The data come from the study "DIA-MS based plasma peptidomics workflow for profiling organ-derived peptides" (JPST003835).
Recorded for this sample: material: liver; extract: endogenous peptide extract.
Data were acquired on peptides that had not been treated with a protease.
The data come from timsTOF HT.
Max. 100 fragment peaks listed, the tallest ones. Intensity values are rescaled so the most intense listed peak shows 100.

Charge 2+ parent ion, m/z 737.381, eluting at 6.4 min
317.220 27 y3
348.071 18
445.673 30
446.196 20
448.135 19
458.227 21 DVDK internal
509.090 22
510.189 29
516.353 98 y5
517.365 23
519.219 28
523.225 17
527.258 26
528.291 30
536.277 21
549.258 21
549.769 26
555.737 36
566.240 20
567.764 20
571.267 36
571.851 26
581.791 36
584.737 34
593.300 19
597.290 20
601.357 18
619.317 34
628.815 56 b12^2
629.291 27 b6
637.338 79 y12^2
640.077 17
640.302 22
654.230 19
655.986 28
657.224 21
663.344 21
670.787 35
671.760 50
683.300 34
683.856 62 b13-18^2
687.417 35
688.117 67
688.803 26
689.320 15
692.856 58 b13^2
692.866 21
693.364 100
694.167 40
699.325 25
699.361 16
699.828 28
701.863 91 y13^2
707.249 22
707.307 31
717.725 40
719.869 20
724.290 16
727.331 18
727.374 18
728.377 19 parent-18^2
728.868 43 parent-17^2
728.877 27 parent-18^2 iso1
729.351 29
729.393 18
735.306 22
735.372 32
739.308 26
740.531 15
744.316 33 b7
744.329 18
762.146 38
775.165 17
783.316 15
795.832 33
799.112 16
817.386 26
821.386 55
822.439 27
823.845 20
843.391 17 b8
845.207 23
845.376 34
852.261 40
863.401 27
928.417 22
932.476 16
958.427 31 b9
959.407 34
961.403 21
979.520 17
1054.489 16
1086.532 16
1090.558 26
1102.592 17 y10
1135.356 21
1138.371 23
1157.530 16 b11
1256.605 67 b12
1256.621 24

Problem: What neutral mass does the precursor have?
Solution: (m/z − 1.00728) × 2 = 1472.747 Da.

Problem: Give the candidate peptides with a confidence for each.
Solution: AEGNKEDVDKAVKA (confidence 99%)

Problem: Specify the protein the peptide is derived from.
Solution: Aldehyde dehydrogenase, mitochondrial (Aldh2, P47738), residues 71 to 84.

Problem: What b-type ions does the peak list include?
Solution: b6, b7, b8, b9, b11, b12 and b13.

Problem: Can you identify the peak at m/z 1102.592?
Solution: Peak m/z 1102.592 -> y10: the last 10 residues (KEDVDKAVKA), charge 1+.

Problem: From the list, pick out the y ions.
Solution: y3, y5, y10, y12 and y13.